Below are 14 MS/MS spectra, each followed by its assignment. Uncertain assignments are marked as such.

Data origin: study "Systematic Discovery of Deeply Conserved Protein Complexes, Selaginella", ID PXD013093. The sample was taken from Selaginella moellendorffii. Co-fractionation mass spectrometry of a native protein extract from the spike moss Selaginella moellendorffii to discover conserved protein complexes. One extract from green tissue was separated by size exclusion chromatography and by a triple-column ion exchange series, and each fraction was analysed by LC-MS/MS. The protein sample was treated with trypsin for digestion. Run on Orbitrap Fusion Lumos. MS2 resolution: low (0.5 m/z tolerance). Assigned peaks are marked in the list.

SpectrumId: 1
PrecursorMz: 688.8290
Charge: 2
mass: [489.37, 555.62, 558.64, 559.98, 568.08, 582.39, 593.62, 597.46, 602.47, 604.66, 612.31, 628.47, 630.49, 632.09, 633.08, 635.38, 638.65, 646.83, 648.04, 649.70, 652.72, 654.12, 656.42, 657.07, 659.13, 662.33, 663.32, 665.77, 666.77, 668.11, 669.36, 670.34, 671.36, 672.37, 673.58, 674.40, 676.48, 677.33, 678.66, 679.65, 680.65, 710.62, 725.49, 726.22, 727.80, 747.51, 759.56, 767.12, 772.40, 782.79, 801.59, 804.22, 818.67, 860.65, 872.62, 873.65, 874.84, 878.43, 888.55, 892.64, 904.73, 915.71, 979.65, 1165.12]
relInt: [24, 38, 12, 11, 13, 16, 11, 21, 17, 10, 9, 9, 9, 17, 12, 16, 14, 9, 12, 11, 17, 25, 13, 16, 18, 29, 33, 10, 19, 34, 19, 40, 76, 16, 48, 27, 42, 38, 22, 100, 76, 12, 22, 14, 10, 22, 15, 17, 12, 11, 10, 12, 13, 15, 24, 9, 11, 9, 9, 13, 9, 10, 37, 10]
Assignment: no peptide assigned

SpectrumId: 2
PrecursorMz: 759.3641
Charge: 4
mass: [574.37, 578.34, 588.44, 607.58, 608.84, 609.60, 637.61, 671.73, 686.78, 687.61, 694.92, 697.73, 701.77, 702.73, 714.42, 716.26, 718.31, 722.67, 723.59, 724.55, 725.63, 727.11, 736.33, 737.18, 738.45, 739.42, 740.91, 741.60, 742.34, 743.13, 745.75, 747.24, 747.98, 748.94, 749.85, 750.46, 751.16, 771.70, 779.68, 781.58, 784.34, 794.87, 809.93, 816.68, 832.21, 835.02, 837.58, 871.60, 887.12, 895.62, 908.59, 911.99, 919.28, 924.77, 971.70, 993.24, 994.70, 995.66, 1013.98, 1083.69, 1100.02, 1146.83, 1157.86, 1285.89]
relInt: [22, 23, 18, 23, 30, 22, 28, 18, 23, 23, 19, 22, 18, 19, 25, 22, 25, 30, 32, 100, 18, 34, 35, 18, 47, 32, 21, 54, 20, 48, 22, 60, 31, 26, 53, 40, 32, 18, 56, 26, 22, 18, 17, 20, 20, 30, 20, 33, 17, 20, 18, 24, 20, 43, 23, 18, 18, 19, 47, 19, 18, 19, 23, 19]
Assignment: unidentified

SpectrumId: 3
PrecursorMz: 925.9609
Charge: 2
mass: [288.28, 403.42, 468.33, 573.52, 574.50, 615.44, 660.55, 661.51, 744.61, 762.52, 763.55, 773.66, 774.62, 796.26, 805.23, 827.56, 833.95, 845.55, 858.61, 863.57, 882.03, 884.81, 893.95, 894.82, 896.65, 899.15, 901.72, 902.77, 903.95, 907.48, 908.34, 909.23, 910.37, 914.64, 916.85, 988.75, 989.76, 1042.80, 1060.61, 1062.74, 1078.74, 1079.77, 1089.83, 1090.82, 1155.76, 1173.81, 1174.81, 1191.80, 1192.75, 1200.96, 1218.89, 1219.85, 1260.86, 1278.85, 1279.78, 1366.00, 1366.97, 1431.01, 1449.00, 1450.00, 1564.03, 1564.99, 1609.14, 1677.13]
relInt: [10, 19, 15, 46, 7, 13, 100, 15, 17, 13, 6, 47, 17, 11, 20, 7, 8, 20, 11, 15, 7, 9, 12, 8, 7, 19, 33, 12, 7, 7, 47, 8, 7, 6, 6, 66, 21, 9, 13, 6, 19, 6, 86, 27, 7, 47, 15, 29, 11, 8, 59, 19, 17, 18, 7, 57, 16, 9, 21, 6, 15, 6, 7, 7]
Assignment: unidentified

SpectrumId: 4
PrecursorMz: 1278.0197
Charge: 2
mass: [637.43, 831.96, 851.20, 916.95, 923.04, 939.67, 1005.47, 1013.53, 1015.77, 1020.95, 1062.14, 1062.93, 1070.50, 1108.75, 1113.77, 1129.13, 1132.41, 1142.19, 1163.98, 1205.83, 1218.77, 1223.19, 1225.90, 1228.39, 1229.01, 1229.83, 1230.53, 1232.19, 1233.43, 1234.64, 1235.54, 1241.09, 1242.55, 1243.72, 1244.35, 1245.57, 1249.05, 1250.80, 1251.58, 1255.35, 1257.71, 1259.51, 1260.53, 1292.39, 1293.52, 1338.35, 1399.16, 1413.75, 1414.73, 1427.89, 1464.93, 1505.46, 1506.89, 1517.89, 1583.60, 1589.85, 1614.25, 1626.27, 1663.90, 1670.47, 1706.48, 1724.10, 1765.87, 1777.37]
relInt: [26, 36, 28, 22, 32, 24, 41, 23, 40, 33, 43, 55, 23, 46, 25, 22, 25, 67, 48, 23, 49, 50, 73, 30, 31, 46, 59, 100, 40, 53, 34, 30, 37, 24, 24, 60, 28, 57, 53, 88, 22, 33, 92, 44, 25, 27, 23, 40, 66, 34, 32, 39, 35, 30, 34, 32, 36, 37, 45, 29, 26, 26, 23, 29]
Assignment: none found

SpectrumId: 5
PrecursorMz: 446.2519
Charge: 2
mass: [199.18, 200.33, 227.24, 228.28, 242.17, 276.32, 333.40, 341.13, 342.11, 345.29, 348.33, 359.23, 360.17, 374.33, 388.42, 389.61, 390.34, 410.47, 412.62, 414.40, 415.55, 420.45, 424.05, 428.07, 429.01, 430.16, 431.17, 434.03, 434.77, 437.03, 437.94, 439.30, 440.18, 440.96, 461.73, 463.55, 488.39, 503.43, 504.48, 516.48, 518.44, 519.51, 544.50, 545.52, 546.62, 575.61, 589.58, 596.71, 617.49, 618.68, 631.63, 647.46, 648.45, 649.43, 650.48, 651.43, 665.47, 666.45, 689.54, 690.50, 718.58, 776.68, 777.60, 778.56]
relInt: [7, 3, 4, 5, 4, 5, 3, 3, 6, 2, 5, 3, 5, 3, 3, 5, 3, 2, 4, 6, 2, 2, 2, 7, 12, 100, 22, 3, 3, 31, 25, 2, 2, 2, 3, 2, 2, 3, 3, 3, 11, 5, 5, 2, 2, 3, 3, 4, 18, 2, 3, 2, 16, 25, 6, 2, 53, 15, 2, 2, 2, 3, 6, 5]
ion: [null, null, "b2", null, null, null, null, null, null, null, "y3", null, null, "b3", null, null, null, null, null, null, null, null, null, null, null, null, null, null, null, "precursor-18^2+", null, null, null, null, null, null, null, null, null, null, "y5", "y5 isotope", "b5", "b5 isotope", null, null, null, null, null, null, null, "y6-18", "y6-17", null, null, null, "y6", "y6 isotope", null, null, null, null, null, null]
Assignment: LLM[+15.9949]GISNK, 80%; else anything else, 20%

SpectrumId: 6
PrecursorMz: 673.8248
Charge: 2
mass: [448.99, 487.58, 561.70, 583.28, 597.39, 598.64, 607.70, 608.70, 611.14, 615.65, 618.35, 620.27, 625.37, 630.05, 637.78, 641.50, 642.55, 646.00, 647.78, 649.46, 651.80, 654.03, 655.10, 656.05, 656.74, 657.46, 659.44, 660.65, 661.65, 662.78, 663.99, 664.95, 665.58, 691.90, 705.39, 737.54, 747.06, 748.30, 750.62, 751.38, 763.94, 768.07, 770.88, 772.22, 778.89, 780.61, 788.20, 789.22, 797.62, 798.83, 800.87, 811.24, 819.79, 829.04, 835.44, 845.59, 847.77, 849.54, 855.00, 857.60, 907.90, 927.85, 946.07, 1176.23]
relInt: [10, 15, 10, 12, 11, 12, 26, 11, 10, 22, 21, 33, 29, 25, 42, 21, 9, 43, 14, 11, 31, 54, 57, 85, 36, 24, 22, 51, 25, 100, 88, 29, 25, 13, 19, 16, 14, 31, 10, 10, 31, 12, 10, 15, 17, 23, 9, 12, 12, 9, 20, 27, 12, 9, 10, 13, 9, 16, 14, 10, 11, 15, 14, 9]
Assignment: unknown

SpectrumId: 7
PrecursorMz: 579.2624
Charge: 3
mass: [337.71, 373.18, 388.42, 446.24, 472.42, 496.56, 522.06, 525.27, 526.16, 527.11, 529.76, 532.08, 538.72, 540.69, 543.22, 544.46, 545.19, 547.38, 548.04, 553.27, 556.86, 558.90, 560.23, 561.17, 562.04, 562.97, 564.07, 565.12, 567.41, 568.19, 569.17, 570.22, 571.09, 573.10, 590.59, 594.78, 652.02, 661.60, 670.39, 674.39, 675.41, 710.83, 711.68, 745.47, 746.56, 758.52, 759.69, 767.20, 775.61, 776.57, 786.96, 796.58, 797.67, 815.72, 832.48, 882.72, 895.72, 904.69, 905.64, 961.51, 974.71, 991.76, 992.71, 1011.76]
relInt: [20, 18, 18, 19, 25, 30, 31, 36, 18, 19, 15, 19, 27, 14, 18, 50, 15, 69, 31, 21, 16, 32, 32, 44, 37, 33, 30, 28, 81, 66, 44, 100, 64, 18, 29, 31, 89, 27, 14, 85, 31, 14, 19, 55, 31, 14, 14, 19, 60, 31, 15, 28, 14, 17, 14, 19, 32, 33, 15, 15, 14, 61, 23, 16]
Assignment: no reliable match

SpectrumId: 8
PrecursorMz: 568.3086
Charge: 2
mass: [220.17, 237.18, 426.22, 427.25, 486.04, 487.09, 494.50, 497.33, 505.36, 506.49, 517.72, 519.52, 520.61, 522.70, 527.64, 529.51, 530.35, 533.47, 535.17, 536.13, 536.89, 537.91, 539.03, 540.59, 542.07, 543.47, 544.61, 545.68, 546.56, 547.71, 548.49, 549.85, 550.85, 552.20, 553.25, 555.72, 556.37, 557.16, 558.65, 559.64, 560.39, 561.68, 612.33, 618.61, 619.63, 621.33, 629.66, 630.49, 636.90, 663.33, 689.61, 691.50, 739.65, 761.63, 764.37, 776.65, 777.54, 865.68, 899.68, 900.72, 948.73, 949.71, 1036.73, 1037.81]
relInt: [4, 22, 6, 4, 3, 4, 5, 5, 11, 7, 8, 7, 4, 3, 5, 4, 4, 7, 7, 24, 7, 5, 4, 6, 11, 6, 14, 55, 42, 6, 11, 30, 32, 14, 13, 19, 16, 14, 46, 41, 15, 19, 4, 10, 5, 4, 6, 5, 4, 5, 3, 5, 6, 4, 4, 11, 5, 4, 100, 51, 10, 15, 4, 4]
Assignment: not identified

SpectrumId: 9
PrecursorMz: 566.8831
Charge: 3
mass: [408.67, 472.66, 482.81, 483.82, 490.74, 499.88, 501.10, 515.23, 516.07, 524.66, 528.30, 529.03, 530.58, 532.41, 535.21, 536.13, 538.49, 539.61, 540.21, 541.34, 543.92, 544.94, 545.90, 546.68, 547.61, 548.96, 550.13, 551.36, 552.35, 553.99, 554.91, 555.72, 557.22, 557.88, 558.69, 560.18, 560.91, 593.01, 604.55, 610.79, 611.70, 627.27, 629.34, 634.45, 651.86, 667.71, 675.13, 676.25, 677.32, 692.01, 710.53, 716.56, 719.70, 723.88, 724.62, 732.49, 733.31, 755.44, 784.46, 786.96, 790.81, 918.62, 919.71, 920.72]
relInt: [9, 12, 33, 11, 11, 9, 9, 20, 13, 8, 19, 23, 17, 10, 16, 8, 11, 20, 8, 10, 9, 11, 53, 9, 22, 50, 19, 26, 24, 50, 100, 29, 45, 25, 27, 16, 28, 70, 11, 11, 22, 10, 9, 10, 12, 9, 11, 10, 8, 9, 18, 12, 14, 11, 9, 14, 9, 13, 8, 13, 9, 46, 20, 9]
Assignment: no reliable match

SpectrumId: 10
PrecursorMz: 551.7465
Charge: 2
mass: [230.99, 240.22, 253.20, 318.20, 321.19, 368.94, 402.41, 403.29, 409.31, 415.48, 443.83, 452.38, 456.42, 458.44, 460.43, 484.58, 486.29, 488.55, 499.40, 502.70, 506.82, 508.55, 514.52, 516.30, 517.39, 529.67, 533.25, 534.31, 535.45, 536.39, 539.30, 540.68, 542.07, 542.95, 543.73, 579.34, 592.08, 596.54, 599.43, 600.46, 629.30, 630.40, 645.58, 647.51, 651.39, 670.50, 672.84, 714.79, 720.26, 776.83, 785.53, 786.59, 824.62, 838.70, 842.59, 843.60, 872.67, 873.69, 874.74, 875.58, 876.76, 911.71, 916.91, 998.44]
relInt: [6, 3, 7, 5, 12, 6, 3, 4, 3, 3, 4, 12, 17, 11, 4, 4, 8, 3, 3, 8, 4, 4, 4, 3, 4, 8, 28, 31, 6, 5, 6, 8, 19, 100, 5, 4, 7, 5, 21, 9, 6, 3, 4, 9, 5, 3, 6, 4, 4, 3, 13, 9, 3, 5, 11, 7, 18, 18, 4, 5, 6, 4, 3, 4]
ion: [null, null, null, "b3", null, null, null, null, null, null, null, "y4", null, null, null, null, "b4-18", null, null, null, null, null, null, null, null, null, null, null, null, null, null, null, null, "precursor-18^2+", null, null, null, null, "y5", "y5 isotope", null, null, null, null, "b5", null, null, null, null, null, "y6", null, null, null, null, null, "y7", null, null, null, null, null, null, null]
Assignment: DDSWFGTFK, 50%; else anything else, 50%

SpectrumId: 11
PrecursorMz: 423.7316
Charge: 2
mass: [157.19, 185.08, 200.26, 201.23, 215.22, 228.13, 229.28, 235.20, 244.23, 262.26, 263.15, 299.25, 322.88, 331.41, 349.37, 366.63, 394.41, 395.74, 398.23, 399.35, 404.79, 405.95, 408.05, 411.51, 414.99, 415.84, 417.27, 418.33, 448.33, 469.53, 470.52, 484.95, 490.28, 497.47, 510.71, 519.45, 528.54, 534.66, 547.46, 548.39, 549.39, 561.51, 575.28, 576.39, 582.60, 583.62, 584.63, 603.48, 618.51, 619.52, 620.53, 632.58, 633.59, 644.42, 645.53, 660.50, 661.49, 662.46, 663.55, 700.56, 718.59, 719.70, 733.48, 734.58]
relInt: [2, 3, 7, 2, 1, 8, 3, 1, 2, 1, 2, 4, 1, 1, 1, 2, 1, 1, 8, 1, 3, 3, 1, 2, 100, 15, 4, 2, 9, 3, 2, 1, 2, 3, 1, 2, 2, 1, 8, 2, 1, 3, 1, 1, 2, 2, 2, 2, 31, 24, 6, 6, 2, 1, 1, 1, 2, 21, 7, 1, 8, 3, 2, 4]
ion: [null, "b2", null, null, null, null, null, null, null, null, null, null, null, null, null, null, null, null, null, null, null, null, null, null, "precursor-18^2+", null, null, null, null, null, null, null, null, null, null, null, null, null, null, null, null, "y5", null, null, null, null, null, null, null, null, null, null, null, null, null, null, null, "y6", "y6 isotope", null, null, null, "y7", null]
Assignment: LATELGDK, 80%; else anything else, 20%

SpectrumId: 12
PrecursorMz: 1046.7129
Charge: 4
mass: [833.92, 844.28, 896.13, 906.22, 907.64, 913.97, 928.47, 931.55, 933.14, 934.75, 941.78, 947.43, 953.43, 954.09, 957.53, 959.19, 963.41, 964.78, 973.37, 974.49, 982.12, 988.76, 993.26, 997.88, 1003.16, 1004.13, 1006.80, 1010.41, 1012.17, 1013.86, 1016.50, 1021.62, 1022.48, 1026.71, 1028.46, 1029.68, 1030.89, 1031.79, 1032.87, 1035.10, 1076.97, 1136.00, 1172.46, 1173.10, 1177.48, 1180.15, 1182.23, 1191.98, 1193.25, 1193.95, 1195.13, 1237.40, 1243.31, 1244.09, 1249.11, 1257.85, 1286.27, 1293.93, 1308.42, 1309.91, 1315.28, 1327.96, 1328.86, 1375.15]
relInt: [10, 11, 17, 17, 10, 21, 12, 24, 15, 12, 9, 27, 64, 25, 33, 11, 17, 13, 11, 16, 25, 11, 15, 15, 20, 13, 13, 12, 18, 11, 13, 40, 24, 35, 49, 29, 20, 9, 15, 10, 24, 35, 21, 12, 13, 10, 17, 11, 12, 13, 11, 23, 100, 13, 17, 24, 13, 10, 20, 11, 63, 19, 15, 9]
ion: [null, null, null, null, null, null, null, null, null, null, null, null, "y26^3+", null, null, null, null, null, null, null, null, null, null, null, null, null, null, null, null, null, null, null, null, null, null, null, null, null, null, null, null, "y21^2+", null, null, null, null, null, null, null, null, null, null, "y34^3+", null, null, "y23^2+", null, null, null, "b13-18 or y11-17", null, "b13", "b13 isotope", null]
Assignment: IESGAPDSM[+15.9949]HATNPM[+15.9949]VEDTQGASPASEDIHEVVEDEQTK, 85%; else anything else, 15%

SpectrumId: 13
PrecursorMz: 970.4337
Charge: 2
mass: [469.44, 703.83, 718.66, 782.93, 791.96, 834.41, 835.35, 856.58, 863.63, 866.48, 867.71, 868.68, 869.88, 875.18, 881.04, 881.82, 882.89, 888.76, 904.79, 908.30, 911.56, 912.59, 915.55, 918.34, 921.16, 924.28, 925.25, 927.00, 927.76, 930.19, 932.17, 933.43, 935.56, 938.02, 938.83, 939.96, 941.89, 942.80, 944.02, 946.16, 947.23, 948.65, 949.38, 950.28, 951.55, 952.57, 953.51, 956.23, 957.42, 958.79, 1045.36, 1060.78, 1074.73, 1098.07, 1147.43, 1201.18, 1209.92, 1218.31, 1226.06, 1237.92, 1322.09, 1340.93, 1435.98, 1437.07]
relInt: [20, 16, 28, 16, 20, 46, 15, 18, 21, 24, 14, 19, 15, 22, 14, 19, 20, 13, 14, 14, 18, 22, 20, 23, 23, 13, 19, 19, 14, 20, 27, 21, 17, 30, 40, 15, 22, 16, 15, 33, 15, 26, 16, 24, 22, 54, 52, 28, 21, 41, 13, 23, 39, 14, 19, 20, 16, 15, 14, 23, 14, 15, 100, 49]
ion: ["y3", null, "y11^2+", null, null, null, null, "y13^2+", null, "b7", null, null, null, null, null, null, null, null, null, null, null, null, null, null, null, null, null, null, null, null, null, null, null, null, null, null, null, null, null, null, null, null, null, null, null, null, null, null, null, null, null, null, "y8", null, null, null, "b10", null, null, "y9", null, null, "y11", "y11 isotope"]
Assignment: DLEM[+15.9949]PTYTNQYVMYR, 95%

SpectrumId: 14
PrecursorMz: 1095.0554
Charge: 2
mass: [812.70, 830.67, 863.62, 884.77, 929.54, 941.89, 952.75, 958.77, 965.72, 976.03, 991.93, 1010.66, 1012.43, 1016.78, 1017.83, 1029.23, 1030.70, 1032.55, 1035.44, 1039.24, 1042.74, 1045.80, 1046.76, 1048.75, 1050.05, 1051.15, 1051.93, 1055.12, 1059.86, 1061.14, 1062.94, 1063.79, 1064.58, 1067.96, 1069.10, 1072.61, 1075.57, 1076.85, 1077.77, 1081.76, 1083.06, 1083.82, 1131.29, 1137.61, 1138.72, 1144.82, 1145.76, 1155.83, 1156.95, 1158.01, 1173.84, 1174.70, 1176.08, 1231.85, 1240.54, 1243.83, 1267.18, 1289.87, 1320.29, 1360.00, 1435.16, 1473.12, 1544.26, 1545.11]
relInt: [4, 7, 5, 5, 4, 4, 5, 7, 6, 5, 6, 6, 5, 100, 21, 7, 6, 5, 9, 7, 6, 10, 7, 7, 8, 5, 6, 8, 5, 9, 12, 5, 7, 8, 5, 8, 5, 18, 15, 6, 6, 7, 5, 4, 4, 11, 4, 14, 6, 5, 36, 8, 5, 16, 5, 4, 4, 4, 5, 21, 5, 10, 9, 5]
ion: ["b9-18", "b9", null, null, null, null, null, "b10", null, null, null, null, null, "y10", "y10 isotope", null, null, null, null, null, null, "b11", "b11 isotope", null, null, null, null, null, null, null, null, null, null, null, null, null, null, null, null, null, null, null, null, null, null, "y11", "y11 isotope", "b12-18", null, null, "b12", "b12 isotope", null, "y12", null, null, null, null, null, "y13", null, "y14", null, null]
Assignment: GGGPTYLAIQSQPPGSVM[+15.9949]GSLR, 90%